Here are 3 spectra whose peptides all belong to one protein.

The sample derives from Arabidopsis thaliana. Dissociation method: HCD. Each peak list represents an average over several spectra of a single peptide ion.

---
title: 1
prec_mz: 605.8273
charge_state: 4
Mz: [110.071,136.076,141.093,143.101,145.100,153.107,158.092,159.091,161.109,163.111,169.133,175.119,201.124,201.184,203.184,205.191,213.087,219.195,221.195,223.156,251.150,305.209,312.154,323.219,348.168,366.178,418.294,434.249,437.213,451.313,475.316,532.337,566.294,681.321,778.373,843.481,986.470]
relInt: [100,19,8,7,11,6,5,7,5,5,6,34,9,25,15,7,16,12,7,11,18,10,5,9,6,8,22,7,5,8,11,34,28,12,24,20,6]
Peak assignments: 110.071 is immonium H, 532.337 is b3, 175.119 is y1, 566.294 is y4, 778.373 is y6, 418.294 is b1, 843.481 is b6, 136.076 is immonium Y, 251.150 is internal-LH, 213.087 is internal-PD, 681.321 is y5, 223.156 is internal-LH-CO, 475.316 is b2, 305.209 is cleaved tag, 366.178 is internal-HLD, 986.470 is y8, 312.154 is internal-PVD, 158.092 is y1-NH3, 437.213 is internal-HLDA
Peptide call: [+304.2054]-LGGPVDILHLDAHPDIYDR
Match confidence: near certain

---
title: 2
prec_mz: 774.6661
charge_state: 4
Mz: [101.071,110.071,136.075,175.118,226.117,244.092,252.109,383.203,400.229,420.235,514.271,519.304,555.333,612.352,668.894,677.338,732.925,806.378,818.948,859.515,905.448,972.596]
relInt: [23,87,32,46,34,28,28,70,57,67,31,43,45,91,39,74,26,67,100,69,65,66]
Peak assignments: 818.948 is b12²⁺, 612.352 is b8²⁺, 110.071 is immonium H, 677.338 is y5, 383.203 is y3-NH3, 859.515 is b5, 420.235 is b1, 806.378 is y6, 972.596 is b6, 905.448 is y7, 400.229 is y3, 175.118 is y1, 555.333 is b7²⁺, 519.304 is b2, 668.894 is b9²⁺, 226.117 is internal-PQ, 136.075 is immonium Y, 514.271 is y4, 244.092 is internal-GAD, 252.109 is internal-HN, 732.925 is b10²⁺, 101.071 is immonium Q
Peptide call: [+304.2054]-DVLNILHNLQGDLVGADVVEYNPQR
Match confidence: near certain

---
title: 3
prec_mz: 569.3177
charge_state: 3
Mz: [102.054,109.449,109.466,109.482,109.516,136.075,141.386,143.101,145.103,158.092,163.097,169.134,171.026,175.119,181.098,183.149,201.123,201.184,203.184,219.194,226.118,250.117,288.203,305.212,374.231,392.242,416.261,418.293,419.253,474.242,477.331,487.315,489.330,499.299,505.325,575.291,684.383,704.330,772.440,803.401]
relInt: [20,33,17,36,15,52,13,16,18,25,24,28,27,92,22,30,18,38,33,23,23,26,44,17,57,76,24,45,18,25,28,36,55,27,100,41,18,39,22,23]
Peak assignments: 505.325 is b2, 175.119 is y1, 392.242 is b1, 575.291 is y5, 704.330 is y6, 487.315 is b2-H2O, 477.331 is a2, 474.242 is y4, 158.092 is y1-NH3, 803.401 is y7, 772.440 is b5-H2O, 102.054 is immonium E, 305.212 is cleaved tag
Peptide call: [+304.2054]-SLPTSLVETGQNR
Match confidence: near certain

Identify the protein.
Arginase 2, chloroplastic/mitochondrial (ARGAH2, Q9ZPF5).

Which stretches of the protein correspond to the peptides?
SLPTSLVETGQNR (25-37), LGGPVDILHLDAHPDIYDR (177-195), DVLNILHNLQGDLVGADVVEYNPQR (296-320).

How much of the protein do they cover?
Coverage = 57/344 residues = 17%.